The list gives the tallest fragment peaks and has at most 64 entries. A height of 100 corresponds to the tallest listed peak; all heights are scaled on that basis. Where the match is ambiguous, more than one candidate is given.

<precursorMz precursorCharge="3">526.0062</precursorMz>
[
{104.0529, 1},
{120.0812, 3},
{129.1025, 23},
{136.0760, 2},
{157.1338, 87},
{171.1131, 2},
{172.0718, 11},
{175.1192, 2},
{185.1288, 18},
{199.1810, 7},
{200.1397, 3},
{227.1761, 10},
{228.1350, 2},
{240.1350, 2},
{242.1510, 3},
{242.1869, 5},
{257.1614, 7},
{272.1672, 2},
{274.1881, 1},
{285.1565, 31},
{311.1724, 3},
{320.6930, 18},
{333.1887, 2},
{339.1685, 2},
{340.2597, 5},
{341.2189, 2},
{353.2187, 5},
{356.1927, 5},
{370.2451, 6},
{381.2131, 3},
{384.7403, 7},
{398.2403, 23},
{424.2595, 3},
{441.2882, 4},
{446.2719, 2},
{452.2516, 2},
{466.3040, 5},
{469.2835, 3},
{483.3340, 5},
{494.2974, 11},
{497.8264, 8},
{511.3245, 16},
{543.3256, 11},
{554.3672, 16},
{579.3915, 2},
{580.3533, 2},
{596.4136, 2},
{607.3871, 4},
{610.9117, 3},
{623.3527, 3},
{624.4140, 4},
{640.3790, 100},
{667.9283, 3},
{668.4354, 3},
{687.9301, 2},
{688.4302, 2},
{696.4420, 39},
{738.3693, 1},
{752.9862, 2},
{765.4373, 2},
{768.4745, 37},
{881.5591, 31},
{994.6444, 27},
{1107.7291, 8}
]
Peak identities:
175.1192: y1 +R
333.1887: y3 +TG
446.2719: y4 +I
543.3256: y5 +P
272.1672: y5(2+)
640.3790: y6 +P
320.6930: y6(2+)
768.4745: y7 +K
384.7403: y7(2+)
881.5591: y8 +I
441.2882: y8(2+)
994.6444: y9 +L
497.8264: y9(2+)
1107.7291: y10 +I
554.3672: y10(2+)
610.9117: y11(2+) +I
667.9283: y12(2+) +N
696.4420: y13(2+) +G
752.9862: y14(2+) +I
185.1288: b2 +AI
242.1510: b3 +G
356.1927: b4 +N
469.2835: b5 +I
623.3527: y6-NH3
687.9301: y13-NH3(2+)
339.1685: b4-NH3
452.2516: b5-NH3
157.1338: a2
171.1131: internal IG
172.0718: internal GN
199.1810: internal II-CO
200.1397: internal NI-CO
227.1761: internal II
228.1350: internal NI
242.1869: internal IK
285.1565: internal IGN
340.2597: internal IIL
341.2189: internal NII
398.2403: internal IGNI
668.4354: y12(2+) iso1
688.4302: y13-NH3(2+) iso1
Top candidate: AIGNIILIKPPITGR
Assignment confidence: 0.99
Could also be: none close
Modifications: none
Chemical formula: C73H130N20O18
Precursor error: +6.1 ppm
Intensity explained: 83%
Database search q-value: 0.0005
Taxon: Methanococcus maripaludis
Termini: one end was not made by the enzyme
Order not fixed by the main ion series: T13-G14

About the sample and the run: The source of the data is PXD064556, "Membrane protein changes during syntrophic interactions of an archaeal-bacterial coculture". The study covers Nitratidesulfovibrio vulgaris str. Hildenborough and Methanococcus maripaludis S2. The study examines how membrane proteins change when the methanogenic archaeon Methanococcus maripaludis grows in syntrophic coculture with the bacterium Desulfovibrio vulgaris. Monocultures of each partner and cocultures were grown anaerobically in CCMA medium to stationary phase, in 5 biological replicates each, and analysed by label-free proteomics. Experimental condition: treatment: monoculture; material: whole cells; medium: CCMA medium, anaerobic, 37 °C; time: stationary phase. The protein sample was treated with trypsin for digestion. Spectra from Orbitrap Exploris 480, fragmentation method HCD.